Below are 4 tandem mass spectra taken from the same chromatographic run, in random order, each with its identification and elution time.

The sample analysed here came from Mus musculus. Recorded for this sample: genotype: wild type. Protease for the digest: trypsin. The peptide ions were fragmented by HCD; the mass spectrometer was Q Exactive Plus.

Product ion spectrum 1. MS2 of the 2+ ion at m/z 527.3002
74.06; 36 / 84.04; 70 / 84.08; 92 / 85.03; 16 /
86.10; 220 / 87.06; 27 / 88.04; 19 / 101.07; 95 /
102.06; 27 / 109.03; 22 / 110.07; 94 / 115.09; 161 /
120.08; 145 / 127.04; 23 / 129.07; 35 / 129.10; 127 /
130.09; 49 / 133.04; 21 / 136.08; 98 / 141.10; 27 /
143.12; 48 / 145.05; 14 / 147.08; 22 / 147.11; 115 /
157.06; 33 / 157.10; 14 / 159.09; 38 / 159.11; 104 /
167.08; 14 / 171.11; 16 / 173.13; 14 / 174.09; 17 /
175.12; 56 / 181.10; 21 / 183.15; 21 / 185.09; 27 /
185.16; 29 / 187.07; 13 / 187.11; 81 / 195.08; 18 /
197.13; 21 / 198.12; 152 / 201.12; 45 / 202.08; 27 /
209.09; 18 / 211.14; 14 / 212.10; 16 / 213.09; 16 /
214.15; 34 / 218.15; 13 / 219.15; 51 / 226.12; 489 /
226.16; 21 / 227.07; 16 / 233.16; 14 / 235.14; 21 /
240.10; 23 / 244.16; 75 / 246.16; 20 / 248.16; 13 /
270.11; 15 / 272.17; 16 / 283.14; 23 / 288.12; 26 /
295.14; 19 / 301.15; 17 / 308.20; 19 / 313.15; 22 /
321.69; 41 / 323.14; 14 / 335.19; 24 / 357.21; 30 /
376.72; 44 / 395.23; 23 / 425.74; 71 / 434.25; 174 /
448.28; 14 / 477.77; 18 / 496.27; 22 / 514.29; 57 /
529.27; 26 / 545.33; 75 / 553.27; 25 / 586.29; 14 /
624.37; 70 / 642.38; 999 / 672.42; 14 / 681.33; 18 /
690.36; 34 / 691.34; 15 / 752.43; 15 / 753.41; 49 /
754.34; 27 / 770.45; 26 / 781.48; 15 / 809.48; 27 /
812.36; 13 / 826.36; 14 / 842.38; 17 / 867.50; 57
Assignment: VSPQPPLSTK
Confidence: secure
Fragment matches:
147.11: y(1)+
248.16: y(2)+
335.19: y(3)+
448.28: y(4)+
545.33: y(5)+
642.38: y(6)+
321.69: y(6)++
770.45: y(7)+
867.50: y(8)+
434.25: y(8)++
477.77: y(9)++
187.11: b(2)+
129.10: y(1)-H2O+
130.09: y(1)-NH3+
624.37: y(6)-H2O+
752.43: y(7)-H2O+
753.41: y(7)-NH3+
376.72: y(7)-H2O++
425.74: y(8)-NH3++
159.11: a(2)+
157.10: SP-CO internal
167.08: SP-H2O internal
173.13: LS-CO internal
183.15: PL-CO internal
185.09: SP internal
198.12: PQ-CO internal
201.12: LS internal
211.14: PL internal
226.12: PQ internal
295.14: SPQ-H2O internal
308.20: PPL internal
313.15: SPQ internal
395.23: PPLS internal
496.27: PPLST internal
74.06: imm T
84.04: imm Q-NH3
84.08: imm K-NH3
86.10: imm L/I
101.07: imm Q
Eluted at 46.4 min

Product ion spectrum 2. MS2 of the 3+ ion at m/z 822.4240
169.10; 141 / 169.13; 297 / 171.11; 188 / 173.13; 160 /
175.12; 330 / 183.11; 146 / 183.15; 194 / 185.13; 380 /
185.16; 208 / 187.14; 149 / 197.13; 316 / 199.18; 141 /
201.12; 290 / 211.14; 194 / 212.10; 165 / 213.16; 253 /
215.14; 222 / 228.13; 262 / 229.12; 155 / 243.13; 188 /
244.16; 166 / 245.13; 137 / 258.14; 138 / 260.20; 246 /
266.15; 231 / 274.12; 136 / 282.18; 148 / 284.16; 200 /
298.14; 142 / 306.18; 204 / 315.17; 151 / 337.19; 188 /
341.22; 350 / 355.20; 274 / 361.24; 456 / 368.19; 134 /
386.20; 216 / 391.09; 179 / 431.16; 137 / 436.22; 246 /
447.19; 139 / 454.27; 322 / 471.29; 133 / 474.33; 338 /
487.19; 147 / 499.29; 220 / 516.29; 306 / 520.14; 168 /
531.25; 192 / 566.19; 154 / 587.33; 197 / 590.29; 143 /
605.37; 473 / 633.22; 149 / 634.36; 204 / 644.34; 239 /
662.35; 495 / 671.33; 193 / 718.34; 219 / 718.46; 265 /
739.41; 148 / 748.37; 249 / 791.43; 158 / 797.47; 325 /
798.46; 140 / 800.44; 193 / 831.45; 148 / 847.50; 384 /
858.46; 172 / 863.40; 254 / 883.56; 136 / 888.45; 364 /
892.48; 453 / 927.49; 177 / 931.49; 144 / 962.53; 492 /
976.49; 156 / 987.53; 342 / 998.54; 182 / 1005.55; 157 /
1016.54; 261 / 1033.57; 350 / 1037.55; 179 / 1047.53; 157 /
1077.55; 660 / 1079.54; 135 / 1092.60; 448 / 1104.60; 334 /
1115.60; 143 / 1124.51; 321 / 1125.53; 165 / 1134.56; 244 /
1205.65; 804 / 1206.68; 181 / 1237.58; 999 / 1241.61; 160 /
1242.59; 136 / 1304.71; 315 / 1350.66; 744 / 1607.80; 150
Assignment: ALSGGLYPVSAVLC[Carbamidomethyl]DDEIMLTIK
Confidence: secure
Fragment matches:
260.20: y(2)+
361.24: y(3)+
474.33: y(4)+
605.37: y(5)+
847.50: y(7)+
962.53: y(8)+
1077.55: y(9)+
1237.58: y(10)+
1350.66: y(11)+
1607.80: y(14)+
185.13: b(2)+
386.20: b(5)+
499.29: b(6)+
662.35: b(7)+
858.46: b(9)+
1016.54: b(11)+
1115.60: b(12)+
368.19: b(5)-H2O+
644.34: b(7)-H2O+
927.49: b(10)-H2O+
998.54: b(11)-H2O+
244.16: a(3)+
471.29: a(6)+
634.36: a(7)+
228.13: GGL internal
258.14: LSG internal
266.15: PVS-H2O internal
284.16: PVS internal
315.17: LSGG internal
355.20: PVSA internal
391.09: C[Carbamidomethyl]DD internal
454.27: PVSAV internal
520.14: C[Carbamidomethyl]DDE internal
Eluted at 161.7 min

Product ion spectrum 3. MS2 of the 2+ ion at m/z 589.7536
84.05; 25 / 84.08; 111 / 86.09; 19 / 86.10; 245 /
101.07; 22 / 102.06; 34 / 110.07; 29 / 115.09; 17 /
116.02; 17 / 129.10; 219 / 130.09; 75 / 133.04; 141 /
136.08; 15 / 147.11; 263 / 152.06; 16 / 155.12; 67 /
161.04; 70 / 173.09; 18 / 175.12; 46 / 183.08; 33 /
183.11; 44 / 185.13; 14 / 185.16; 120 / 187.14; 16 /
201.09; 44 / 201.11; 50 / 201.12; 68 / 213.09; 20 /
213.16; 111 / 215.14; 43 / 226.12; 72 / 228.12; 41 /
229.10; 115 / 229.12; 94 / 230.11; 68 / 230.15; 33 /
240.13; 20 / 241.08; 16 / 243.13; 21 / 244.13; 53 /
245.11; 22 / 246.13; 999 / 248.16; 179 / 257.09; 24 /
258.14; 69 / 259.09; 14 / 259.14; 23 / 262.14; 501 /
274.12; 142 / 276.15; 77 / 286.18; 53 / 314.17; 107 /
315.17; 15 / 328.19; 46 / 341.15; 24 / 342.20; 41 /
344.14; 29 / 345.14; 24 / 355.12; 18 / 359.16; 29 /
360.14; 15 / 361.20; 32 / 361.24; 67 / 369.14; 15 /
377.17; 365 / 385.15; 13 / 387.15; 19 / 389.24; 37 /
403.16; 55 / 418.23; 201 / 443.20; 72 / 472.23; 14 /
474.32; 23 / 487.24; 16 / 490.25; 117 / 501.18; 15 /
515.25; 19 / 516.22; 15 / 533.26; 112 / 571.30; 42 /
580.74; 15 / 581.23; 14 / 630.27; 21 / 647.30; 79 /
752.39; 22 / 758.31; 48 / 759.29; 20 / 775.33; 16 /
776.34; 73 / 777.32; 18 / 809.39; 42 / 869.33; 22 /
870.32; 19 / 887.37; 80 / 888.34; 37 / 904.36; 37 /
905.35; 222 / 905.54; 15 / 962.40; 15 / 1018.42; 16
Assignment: C[Carbamidomethyl]LEENN[Deamidated]GVDK
Confidence: probable
Alternative assignments: C[Carbamidomethyl]IEENN[Deamidated]GVDK (outside chance)
Fragment matches (first sequence):
147.11: y(1)+
262.14: y(2)+
361.20: y(3)+
418.23: y(4)+
533.26: y(5)+
647.30: y(6)+
776.34: y(7)+
274.12: b(2)+
403.16: b(3)+
129.10: y(1)-H2O+
130.09: y(1)-NH3+
244.13: y(2)-H2O+
245.11: y(2)-NH3+
515.25: y(5)-H2O+
516.22: y(5)-NH3+
630.27: y(6)-NH3+
887.37: y(8)-H2O+
385.15: b(3)-H2O+
133.04: a(1)+
246.13: a(2)+
215.14: LE-CO internal
241.08: EE-H2O internal
243.13: LE internal
259.09: EE internal
387.15: N[Deamidated]GVD internal
86.10: imm L/I
102.06: imm E
Eluted at 31.4 min

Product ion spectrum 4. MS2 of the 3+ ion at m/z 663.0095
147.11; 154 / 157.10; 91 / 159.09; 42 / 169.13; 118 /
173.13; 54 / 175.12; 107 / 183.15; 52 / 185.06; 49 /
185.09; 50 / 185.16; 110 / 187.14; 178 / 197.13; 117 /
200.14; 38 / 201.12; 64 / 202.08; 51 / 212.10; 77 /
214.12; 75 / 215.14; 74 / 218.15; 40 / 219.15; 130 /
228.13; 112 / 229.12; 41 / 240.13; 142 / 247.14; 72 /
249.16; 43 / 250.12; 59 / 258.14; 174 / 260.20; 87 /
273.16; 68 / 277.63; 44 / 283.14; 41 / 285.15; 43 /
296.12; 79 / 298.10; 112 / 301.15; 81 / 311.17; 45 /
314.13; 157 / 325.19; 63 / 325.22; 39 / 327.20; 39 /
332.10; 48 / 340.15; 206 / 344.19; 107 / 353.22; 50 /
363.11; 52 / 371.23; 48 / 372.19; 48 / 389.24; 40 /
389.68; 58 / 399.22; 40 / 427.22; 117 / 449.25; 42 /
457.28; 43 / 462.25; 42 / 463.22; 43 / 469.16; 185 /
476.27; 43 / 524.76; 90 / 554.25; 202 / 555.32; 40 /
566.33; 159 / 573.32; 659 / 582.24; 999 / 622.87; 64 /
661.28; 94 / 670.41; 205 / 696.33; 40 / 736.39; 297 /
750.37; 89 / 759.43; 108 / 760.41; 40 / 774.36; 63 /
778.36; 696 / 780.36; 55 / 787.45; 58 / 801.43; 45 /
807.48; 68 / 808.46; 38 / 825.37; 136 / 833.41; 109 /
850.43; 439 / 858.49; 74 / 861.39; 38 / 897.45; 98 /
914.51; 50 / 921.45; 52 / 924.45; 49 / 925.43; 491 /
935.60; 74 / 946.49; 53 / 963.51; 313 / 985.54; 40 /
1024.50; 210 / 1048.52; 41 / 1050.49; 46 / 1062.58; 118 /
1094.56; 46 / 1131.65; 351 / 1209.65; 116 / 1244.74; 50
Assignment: HC[Carbamidomethyl]GNIPVFVINYPSELK
Confidence: secure
Fragment matches:
147.11: y(1)+
260.20: y(2)+
389.24: y(3)+
476.27: y(4)+
573.32: y(5)+
736.39: y(6)+
850.43: y(7)+
963.51: y(8)+
1062.58: y(9)+
1209.65: y(10)+
298.10: b(2)+
469.16: b(4)+
582.24: b(5)+
340.15: b(6)++
778.36: b(7)+
389.68: b(7)++
925.43: b(8)+
463.22: b(8)++
1024.50: b(9)+
371.23: y(3)-H2O+
555.32: y(5)-H2O+
833.41: y(7)-NH3+
946.49: y(8)-NH3+
661.28: b(6)-H2O+
554.25: a(5)+
750.37: a(7)+
157.10: PS-CO internal
169.13: PV-CO internal
185.09: PS internal
197.13: PV internal
200.14: NI-CO internal
219.15: VF-CO internal
228.13: NI internal
247.14: VF internal
285.15: GNI internal
296.12: PSE-H2O internal
314.13: PSE internal
325.19: NIP internal
327.20: VIN internal
332.10: C[Carbamidomethyl]GN internal
344.19: PVF internal
427.22: PSEL internal
457.28: IPVF internal
Eluted at 127.8 min